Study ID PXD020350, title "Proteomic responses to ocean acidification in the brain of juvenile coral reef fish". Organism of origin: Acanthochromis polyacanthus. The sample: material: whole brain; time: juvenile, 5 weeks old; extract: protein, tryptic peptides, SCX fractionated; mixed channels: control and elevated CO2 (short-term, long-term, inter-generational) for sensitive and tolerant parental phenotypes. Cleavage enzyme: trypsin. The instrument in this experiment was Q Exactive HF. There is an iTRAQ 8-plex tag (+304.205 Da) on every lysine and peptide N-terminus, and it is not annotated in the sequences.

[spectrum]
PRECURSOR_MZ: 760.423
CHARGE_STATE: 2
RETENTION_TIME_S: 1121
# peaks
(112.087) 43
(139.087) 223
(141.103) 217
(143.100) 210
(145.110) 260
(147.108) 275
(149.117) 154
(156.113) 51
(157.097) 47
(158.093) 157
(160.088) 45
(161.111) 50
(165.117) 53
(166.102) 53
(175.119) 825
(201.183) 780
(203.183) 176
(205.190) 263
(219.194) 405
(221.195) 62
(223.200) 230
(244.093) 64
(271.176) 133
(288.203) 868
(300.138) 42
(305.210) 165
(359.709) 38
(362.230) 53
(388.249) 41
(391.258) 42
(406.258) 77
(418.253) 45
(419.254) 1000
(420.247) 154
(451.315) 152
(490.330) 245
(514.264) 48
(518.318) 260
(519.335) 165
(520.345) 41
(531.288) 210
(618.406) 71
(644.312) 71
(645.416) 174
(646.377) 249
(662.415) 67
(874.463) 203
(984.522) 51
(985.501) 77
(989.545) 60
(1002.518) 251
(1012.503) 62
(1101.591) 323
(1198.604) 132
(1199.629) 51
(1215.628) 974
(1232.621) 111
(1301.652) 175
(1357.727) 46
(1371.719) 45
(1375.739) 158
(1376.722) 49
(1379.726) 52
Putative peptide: NVQLTENEIR (confidence 99%)
Calculated monoisotopic mass: 1518.8309 Da
Explained intensity: 54%
Observed mass: 1518.831 Da
Order taken from the database: L4-E6, N7-E8
Marked peaks:
b1 419.254
b8-NH3 1215.628
y2 288.203
y1 175.119
y9 1101.591
b2 518.318
y8 1002.518
b3 646.377
a2 490.330
y4 531.288
y7 874.463
intact tag 305.210
y1-NH3 158.093
y2-NH3 271.176
b8 1232.621
y8-NH3 985.501
internal-EN 244.093
b6 989.545
y8-H2O 984.522
y4-NH3 514.264
Imm-R-NH3 112.087
a1 391.258